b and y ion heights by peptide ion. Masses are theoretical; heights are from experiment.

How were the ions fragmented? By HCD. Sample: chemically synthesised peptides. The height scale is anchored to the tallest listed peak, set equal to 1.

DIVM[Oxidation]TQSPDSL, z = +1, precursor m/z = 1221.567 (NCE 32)
219.134 | 0.060 = y2
229.118 | 0.420 = b2
328.187 | 0.800 = b3
334.161 | 0.040 = y3
431.214 | 1.000 = y4
475.222 | 0.680 = b4
518.246 | 0.580 = y5
576.270 | 0.290 = b5
646.304 | 0.070 = y6
704.328 | 0.070 = b6
747.352 | 0.070 = y7
791.360 | 0.160 = b7
894.387 | 0.040 = y8

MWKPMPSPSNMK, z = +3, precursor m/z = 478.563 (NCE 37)
147.113 | 0.530 = y1
278.153 | 0.150 = y2
288.644 | 0.080 = y5(2+)
318.127 | 0.130 = b2
380.687 | 0.080 = y7(2+)
392.196 | 0.200 = y3
446.207 | 0.040 = y8(2+)
543.275 | 0.100 = b4
576.281 | 1.000 = y5
663.313 | 0.250 = y6
674.315 | 0.090 = b5
760.366 | 0.550 = y7
858.400 | 0.030 = b7
891.406 | 0.050 = y8
988.459 | 0.220 = y9

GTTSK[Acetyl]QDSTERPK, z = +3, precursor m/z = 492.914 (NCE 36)
147.113 | 0.060 = y1
159.076 | 0.430 = b2
200.637 | 0.030 = y3(2+)
244.166 | 0.350 = y2
265.158 | 0.010 = y4(2+)
315.682 | 0.120 = y5(2+)
359.198 | 0.310 = y6(2+)
400.267 | 0.400 = y3
416.712 | 0.050 = y7(2+)
480.741 | 0.110 = y8(2+)
529.309 | 0.700 = y4
565.794 | 0.450 = y9(2+)
609.310 | 0.540 = y10(2+)
630.357 | 0.790 = y5
659.833 | 0.280 = y11(2+)
717.389 | 0.940 = y6
832.416 | 1.000 = y7
960.474 | 0.790 = y8
1130.580 | 0.090 = y9
1217.612 | 0.010 = y10

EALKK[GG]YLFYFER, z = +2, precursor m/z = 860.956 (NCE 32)
175.119 | 0.170 = y1
201.087 | 0.220 = b2
304.162 | 0.060 = y2
314.171 | 0.040 = b3
442.266 | 0.020 = b4
451.230 | 0.130 = y3
614.293 | 0.220 = y4
640.327 | 0.030 = y8(2+)
684.404 | 0.130 = b5
704.375 | 0.410 = y9(2+)
709.379 | 0.010 = b10(2+)
760.917 | 0.170 = y10(2+)
761.362 | 0.360 = y5
796.435 | 0.050 = y11(2+)
847.467 | 0.050 = b6
874.446 | 0.420 = y6
960.551 | 0.040 = b7
1037.509 | 1.000 = y7
1107.620 | 0.020 = b8
1270.683 | 0.020 = b9
1279.647 | 0.840 = y8
1407.742 | 0.190 = y9
1520.826 | 0.020 = y10

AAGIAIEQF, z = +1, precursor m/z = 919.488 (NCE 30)
143.081 | 0.020 = b2
166.086 | 0.080 = y1
200.103 | 0.140 = b3
294.145 | 0.230 = y2
313.187 | 0.560 = b4
384.224 | 1.000 = b5
423.187 | 0.080 = y3
497.308 | 0.200 = b6
536.271 | 0.040 = y4
607.309 | 0.030 = y5
626.351 | 0.100 = b7
754.409 | 0.030 = b8
777.414 | 0.010 = y7

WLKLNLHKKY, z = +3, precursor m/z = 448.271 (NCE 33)
182.081 | 0.960 = y1
288.169 | 0.120 = y4(2+)
300.171 | 0.130 = b2
310.176 | 0.680 = y2
344.711 | 0.120 = y5(2+)
401.732 | 0.180 = y6(2+)
438.271 | 0.600 = y3
458.274 | 0.680 = y7(2+)
522.322 | 1.000 = y8(2+)
541.350 | 0.090 = b4
575.330 | 0.380 = y4
578.864 | 1.000 = y9(2+)
581.366 | 0.080 = b9(2+)
688.414 | 0.140 = y5
802.457 | 0.360 = y6
915.541 | 0.730 = y7